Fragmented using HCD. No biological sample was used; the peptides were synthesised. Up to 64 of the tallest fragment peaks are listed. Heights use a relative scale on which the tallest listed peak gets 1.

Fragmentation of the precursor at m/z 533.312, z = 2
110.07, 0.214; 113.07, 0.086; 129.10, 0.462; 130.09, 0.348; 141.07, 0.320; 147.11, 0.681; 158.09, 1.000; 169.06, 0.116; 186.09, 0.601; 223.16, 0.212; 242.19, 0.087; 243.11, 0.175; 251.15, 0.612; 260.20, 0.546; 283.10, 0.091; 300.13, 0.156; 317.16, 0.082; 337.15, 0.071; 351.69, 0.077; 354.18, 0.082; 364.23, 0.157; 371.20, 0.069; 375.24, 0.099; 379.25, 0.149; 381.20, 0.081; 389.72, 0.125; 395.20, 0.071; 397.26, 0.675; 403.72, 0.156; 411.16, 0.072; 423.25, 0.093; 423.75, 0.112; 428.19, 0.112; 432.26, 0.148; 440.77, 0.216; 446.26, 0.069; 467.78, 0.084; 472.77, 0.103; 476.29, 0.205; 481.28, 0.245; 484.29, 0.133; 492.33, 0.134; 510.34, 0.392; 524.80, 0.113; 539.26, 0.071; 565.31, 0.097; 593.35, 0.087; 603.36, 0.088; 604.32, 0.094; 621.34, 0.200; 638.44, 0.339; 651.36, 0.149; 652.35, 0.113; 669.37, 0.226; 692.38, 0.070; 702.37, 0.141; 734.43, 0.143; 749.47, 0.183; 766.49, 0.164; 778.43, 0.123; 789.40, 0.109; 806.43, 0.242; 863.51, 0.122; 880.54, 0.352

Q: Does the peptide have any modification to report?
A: None.

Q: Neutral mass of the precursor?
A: It is 1064.609 Da, since (m/z − 1.00728) × 2 gives that value.

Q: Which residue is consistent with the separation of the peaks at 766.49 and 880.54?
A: gap=114.05; residue=asparagine (N); residue mass=114.04

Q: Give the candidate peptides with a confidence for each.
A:
#1 NANQKIHIK	99%

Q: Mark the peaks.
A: 110.07 = immonium H; 129.10 = y1-H2O; 130.09 = y1-NH3; 147.11 = y1; 158.09 = a2; 169.06 = b2-NH3; 186.09 = b2; 223.16 = int. IH-CO; 242.19 = y2-H2O; 243.11 = int. NQ; 251.15 = int. IH; 260.20 = y2; 283.10 = b3-NH3; 300.13 = b3; 364.23 = int. IHI; 371.20 = int. NQK; 375.24 = y6-NH3++; 379.25 = y3-H2O; 395.20 = b7-NH3++; 397.26 = y3; 403.72 = b7++; 411.16 = b4-NH3; 428.19 = b4; 432.26 = y7-NH3++; 440.77 = y7++; 467.78 = y8-NH3++; 476.29 = y8++; 484.29 = int. NQKI; 492.33 = y4-H2O; 510.34 = y4; 524.80 = p-NH3++; 539.26 = b5-NH3; 638.44 = y5; 651.36 = b6-H2O; 652.35 = b6-NH3; 669.37 = b6; 749.47 = y6-NH3; 766.49 = y6; 778.43 = a7; 789.40 = b7-NH3; 806.43 = b7; 863.51 = y7-NH3; 880.54 = y7

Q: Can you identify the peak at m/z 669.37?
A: m/z 669.37 is labelled b6, which refers to the first 6 residues (NANQKI), charge 1+.

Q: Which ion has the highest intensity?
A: The ion at m/z 158.09 is a2, corresponding to the first 2 residues (NA), charge 1+, minus CO.

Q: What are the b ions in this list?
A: b2, b3, b4, b6 and b7.

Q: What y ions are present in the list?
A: y1, y2, y3, y4, y5, y6, y7 and y8.